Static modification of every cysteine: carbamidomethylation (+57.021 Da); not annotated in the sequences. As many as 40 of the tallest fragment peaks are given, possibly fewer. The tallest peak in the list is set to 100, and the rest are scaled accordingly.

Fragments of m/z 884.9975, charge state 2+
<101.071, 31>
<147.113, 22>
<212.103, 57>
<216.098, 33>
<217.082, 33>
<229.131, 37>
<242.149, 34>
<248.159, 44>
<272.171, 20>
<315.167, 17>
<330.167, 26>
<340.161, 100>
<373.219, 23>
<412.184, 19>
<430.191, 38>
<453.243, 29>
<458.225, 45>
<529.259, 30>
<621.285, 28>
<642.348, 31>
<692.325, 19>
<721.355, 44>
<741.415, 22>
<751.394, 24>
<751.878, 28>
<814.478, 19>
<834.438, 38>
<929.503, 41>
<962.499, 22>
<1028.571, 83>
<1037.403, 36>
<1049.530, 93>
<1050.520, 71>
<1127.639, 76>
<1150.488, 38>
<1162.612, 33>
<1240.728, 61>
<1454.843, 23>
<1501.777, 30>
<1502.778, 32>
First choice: SGAVDVLVVDSVAALTPR [99%]
Theoretical neutral mass: 1767.9731 Da | Error: +4.2 ppm | Bond coverage: 10 of 17 | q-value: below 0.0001 | Measured neutral mass: 1767.980 Da | Order not shown by the fragments: S1-A3, S11-L15, P17-R18
Peak identities: 216.10 = b3; 242.15 = internal VAA; 272.17 = y2; 315.17 = b4; 373.22 = y3; 412.18 = b5-H2O; 430.19 = b5; 529.26 = b6; 642.35 = b7; 741.42 = b8; 814.48 = y8; 929.50 = y9; 1028.57 = y10; 1127.64 = y11; 1240.73 = y12
Looks chimeric with: TDLQYADDDIPNQLSQIENMVTK, charge 3, m/z 884.42; its peaks: 147.11 = y1; 217.08 = b2; 248.16 = y2; 330.17 = b3; 458.23 = b4; 621.29 = b5; 692.33 = b6; 721.36 = y6; 834.44 = y7; 962.50 = y8; 1037.40 = b9; 1049.53 = y9; 1150.49 = b10; 1162.61 = y10; 1501.78 = y13

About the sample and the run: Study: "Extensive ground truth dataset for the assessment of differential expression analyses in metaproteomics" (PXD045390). Proteolytic enzyme: trypsin. Acquisition details: instrument Orbitrap Exploris 480, fragmentation HCD.